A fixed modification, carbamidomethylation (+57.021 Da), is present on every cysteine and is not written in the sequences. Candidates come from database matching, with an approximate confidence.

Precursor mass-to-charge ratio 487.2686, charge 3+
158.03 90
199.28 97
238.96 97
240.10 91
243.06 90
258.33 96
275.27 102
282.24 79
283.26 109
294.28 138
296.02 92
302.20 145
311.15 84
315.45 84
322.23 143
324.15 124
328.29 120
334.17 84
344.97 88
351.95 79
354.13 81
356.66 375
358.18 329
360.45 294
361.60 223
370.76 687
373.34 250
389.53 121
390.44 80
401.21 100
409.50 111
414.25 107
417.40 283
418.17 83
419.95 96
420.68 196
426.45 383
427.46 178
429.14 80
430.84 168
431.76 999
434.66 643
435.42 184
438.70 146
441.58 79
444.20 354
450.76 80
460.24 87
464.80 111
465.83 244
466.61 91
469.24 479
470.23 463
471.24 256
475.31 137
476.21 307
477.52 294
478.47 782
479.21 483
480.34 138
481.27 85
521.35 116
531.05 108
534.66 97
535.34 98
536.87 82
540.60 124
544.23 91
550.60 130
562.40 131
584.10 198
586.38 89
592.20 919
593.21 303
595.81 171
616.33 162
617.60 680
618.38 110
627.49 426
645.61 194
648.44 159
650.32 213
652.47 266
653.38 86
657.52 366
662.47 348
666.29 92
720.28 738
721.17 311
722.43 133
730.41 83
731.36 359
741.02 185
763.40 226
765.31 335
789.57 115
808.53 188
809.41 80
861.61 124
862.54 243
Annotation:
294.28,y2
351.95,y6-H2O^2+
370.76,b6^2+
417.40,y7^2+
434.66,b7^2+
478.47,y4
540.60,b9^2+
584.10,b10^2+
592.20,y5
593.21,y5 M+1
595.81,y10^2+
627.49,b5
657.52,b11^2+
720.28,y6
721.17,y6 M+1
Leading candidate: LRDELLQNPSFK
Match probability: 99%
Competing matches: -
Formula: C65H106N18O20
Mass error: +0.6 ppm
Explained intensity: 29%
Backbone bonds with an ion: 8 of 11
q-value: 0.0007
Taxon: Ceratopteris richardii
Observed mass: 1458.784 Da
Residues whose order the peaks leave open: L1-R2, D3-L5

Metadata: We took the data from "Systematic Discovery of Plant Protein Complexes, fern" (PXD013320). organism=Ceratopteris richardii. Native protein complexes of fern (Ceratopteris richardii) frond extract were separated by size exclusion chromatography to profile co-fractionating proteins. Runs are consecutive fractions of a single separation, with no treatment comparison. The proteins underwent trypsin digestion. The data come from Orbitrap Fusion. Expect fragment mass errors of up to 0.5 m/z.